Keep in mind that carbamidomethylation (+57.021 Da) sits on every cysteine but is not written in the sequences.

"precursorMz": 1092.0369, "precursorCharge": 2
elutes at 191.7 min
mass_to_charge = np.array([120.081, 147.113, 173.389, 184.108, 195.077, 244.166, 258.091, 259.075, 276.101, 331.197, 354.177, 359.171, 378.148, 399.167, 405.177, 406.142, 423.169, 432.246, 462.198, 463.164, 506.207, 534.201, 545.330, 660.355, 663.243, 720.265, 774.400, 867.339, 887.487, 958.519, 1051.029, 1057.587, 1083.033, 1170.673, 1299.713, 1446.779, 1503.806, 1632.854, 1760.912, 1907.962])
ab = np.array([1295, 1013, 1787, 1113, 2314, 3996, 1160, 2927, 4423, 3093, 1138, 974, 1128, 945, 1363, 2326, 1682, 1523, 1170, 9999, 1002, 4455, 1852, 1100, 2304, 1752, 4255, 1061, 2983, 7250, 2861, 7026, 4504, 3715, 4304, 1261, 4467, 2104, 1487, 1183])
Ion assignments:
mz,ion
147.113,y(1) +K
244.166,y(2) +P
331.197,y(3) +S
432.246,y(4) +T
545.330,y(5) +L
660.355,y(6) +D
774.400,y(7) +N
887.487,y(8) +I
958.519,y(9) +A
1057.587,y(10) +V
1299.713,y(12) +E[Methyl]V
867.339,b(8)-NH3
1083.033,p-H2O++
405.177,FGAE internal
120.081,F immonium
Best hit: QMFGAEGYE[Methyl]VVAINDLTSPK
Estimated confidence: 40%
Measured neutral mass: 2182.059 Da

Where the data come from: Recorded for this sample: organism: human gut microbiota; material: fecal microbes (stool). Enzymatic digestion was performed using trypsin. Fragment spectra were generated by HCD and measured on Orbitrap Fusion.